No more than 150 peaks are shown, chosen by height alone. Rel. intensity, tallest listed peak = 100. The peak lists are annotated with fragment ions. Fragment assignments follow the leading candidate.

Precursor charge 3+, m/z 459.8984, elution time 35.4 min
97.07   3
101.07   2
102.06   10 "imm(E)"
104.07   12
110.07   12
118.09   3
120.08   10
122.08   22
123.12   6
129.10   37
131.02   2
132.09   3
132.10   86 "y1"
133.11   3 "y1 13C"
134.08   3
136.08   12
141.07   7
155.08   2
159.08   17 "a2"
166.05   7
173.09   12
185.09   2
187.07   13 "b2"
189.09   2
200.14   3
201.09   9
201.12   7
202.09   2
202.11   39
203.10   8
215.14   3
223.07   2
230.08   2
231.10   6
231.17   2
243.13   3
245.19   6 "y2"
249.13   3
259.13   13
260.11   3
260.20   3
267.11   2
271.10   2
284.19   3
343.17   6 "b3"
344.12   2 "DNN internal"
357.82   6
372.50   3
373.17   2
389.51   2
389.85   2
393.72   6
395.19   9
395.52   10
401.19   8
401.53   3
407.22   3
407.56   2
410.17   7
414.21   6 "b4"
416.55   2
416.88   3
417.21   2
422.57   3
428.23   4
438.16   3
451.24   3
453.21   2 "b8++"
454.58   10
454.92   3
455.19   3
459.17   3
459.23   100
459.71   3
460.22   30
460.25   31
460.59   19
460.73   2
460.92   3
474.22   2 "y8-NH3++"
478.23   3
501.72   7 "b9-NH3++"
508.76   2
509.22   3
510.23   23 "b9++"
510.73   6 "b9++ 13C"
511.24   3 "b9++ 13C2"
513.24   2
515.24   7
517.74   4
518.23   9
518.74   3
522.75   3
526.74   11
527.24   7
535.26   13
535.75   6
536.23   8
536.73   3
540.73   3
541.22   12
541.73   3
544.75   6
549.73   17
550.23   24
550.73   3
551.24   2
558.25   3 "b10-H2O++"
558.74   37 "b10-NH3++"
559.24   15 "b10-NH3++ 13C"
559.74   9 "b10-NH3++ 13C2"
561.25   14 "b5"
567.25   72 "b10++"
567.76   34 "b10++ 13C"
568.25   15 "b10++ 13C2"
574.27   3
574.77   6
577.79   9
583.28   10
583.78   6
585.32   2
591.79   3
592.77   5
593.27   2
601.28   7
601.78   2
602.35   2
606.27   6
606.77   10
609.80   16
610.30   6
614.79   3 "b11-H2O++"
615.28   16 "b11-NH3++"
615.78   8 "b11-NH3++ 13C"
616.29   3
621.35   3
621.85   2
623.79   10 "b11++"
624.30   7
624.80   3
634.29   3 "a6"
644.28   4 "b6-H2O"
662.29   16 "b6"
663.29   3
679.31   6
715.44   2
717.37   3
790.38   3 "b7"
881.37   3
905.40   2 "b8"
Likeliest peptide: GERAM(+15.99)TKDNNLL, 0.99
Chemical formula: C55H96N18O21S
Theoretical neutral mass: 1376.6718 Da
Error: +1.1 ppm
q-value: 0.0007
Neutral mass: 1376.673 Da

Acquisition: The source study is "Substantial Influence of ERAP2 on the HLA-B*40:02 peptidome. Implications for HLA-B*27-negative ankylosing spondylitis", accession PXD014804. Sample species: Homo sapiens. The sample: strain: HMy2.C1R transfected with HLA-B*40:02; material: B lymphoblastoid cells; extract: HLA class I-bound peptides (W6/32 immunoaffinity, acid elution). Sample preparation did not include digestion with a protease. Instrument and fragmentation method: Q Exactive, HCD.